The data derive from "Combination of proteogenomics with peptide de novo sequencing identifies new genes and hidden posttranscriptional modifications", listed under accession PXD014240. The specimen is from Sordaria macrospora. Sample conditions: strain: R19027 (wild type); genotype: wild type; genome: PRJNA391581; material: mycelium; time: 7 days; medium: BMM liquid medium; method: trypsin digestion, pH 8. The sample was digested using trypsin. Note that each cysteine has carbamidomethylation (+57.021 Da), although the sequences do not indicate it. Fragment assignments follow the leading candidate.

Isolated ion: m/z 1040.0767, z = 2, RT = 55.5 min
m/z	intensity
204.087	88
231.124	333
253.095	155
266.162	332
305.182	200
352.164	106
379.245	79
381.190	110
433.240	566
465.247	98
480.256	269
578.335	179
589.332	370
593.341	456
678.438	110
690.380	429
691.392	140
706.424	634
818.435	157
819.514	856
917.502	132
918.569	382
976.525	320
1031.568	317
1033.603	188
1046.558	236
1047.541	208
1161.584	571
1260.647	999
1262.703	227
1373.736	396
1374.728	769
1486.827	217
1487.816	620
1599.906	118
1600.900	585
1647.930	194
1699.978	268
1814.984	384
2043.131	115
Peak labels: {"305.182": "y3 +TGK", "433.240": "y5 +GA", "589.332": "y7 +GV", "690.380": "y8 +T", "818.435": "y9 +Q", "917.502": "y10 +V", "1046.558": "y11 +E", "1161.584": "y12 +D", "1260.647": "y13 +V", "1373.736": "y14 +I", "1486.827": "y15 +L", "1599.906": "y16 +L", "266.162": "b2 +KH", "381.190": "b3 +D", "480.256": "b4 +V", "593.341": "b5 +L", "706.424": "b6 +L", "819.514": "b7 +I", "918.569": "b8 +V", "1033.603": "b9 +D", "1031.568": "precursor-NH3(2+)", "253.095": "int HD", "352.164": "int HDV", "465.247": "int HDVL"}
Candidate peptides: {"KHDVLLIVDEVQTGVGATGK": 0.99}
Calculated monoisotopic mass: 2078.1372 Da; Precursor mass error: +0.8 ppm; Bond coverage: 14 of 19; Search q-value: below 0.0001; Organism: Sordaria macrospora; Precursor neutral mass: 2078.139 Da; Order taken from the database: K1-H2, G14-V15, G16-A17, T18-K20